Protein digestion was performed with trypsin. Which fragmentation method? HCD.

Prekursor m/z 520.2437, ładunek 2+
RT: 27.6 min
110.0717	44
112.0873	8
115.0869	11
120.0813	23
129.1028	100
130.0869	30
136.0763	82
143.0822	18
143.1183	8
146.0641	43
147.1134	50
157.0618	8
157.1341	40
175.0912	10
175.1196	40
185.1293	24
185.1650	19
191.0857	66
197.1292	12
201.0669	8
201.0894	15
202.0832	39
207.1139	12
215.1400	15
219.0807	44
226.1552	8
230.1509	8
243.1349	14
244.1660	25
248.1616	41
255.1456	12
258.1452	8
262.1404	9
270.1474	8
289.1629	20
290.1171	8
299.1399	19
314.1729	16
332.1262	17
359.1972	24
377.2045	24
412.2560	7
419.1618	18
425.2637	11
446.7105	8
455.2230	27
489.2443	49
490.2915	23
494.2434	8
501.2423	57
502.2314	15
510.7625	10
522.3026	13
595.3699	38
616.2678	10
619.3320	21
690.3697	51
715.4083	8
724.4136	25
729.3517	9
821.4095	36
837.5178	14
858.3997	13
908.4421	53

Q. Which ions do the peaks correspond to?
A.
- y1 +K, 147.1134
- y2 +T, 248.1616
- y3 +E, 377.2045
- y4 +I, 490.2915
- y5 +E, 619.3320
- y6 +A, 690.3697
- y7 +M, 821.4095
- y8 +S, 908.4421
- b2 +MS, 219.0807
- y1-H2O, 129.1028
- y1-NH3, 130.0869
- y2-H2O, 230.1509
- y3-H2O, 359.1972
- a2, 191.0857
- SMA internal, 290.1171
- AEI internal, 314.1729
- MAE internal, 332.1262
- SMAE internal, 419.1618

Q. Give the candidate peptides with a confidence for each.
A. MSMAEIETK 99%

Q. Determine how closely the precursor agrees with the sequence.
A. From the calculated m/z, 520.2436, an error of +0.3 ppm follows.

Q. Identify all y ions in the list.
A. y1, y2, y3, y4, y5, y6, y7 and y8.